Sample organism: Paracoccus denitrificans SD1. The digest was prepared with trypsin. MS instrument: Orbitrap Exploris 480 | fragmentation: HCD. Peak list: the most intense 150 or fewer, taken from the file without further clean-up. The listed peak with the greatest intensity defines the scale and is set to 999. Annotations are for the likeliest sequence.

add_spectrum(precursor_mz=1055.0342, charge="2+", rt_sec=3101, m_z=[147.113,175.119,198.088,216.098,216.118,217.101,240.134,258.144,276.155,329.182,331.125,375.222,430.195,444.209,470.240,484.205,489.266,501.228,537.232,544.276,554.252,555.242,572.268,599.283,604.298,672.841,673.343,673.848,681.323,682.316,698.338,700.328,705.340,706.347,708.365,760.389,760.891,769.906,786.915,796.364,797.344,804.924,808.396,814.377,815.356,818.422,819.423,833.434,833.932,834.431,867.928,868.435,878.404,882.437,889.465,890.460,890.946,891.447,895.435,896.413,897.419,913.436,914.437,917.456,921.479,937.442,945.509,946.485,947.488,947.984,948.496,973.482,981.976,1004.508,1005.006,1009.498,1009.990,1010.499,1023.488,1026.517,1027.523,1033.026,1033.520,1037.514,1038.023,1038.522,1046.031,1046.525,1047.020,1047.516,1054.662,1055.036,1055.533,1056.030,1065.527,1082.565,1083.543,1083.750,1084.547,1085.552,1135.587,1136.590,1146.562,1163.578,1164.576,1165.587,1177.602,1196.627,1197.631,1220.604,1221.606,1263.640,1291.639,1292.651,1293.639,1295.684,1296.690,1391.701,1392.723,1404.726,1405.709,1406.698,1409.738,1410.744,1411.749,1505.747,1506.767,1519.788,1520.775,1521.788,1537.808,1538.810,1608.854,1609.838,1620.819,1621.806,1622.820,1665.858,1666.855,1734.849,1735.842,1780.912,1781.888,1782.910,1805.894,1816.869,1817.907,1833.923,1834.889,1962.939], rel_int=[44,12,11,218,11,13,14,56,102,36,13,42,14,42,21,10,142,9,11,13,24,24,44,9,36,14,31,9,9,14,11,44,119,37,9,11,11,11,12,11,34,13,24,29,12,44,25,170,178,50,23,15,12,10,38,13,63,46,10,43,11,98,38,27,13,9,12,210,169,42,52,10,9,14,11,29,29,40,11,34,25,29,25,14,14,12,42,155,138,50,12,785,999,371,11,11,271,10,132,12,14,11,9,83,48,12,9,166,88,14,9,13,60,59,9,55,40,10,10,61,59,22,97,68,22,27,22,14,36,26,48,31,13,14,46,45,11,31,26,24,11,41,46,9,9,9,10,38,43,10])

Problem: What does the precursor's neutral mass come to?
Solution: M = (m/z − 1.00728) × 2 = 2108.054 Da.

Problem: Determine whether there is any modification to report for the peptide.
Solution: Yes, the peptide carries deamidation on N16.

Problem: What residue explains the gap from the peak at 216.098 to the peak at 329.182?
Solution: With a residue mass of 113.084, leucine or isoleucine (L/I) matches the gap of 113.084.

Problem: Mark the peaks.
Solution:
  147.113 y(1) +K
  276.155 y(2) +E
  375.222 y(3) +V
  489.266 y(4) +N
  604.298 y(5) +N[Deamidated]
  705.340 y(6) +T
  818.422 y(7) +I
  889.465 y(8) +A
  946.485 y(9) +G
  1083.543 y(10) +H
  1196.627 y(11) +I
  1295.684 y(12) +V
  1409.738 y(13) +N
  1537.808 y(14) +Q
  1608.854 y(15) +A
  804.924 y(15)++
  1665.858 y(16) +G
  833.434 y(16)++
  890.946 y(17)++ +D
  1004.508 y(19)++ +NI
  216.098 b(2) +TN
  329.182 b(3) +I
  444.209 b(4) +D
  501.228 b(5) +G
  572.268 b(6) +A
  700.328 b(7) +Q
  814.377 b(8) +N
  913.436 b(9) +V
  1026.517 b(10) +I
  1163.578 b(11) +H
  1220.604 b(12) +G
  1291.639 b(13) +A
  1404.726 b(14) +I
  1620.819 b(16) +TN[Deamidated]
  1734.849 b(17) +N
  867.928 b(17)++
  1833.923 b(18) +V
  917.456 b(18)++
  1962.939 b(19) +E
  981.976 b(19)++
  258.144 y(2)-H2O
  1065.527 y(10)-H2O
  1392.723 y(13)-NH3
  1519.788 y(14)-H2O
  1520.775 y(14)-NH3
  760.389 y(14)-H2O++
  882.437 y(17)-NH3++
  198.088 b(2)-H2O
  484.205 b(5)-NH3
  554.252 b(6)-H2O
  555.242 b(6)-NH3
  682.316 b(7)-H2O
  796.364 b(8)-H2O
  797.344 b(8)-NH3
  895.435 b(9)-H2O
  896.413 b(9)-NH3
  1009.498 b(10)-NH3
  1146.562 b(11)-NH3
  1816.869 b(18)-NH3
  544.276 a(6)
  1135.587 a(11)
  1263.640 a(13)
  1046.031 p-H2O++
  1046.525 p-NH3++
  1055.036 p++
  331.125 TN[Deamidated]N internal
  430.195 TN[Deamidated]NV internal
  217.101 b(2) isotope
  706.347 y(6) isotope
  760.891 y(14)-H2O++ isotope
  819.423 y(7) isotope
  833.932 y(16)++ isotope
  834.431 y(16)++ 2nd isotope
  868.435 b(17)++ isotope
  890.460 y(8) isotope
  891.447 y(17)++ isotope
  897.419 b(9)-NH3 isotope
  914.437 b(9) isotope
  947.488 y(9) isotope
  948.496 y(9) 2nd isotope
  1005.006 y(19)++ isotope
  1027.523 b(10) isotope
  1047.020 p-NH3++ isotope
  1047.516 p-NH3++ 2nd isotope
  1055.533 p++ isotope
  1056.030 p++ 2nd isotope
  1084.547 y(10) isotope
  1085.552 y(10) 2nd isotope
  1136.590 a(11) isotope
  1164.576 b(11) isotope
  1165.587 b(11) 2nd isotope
  1197.631 y(11) isotope
  1221.606 b(12) isotope
  1292.651 b(13) isotope
  1296.690 y(12) isotope
  1410.744 y(13) isotope
  1411.749 y(13) 2nd isotope
  1521.788 y(14)-NH3 isotope
  1538.810 y(14) isotope
  1666.855 y(16) isotope
  1735.842 b(17) isotope

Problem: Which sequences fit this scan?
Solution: TNIDGAQNVIHGAITN[Deamidated]NVEK [high, 99%]

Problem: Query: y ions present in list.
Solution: y1, y2, y3, y4, y5, y6, y7, y8, y9, y10, y11, y12, y13, y14, y15, y16, y17 and y19.

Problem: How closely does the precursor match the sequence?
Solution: That is an error of +1.9 ppm, since the calculated m/z is 1055.0322.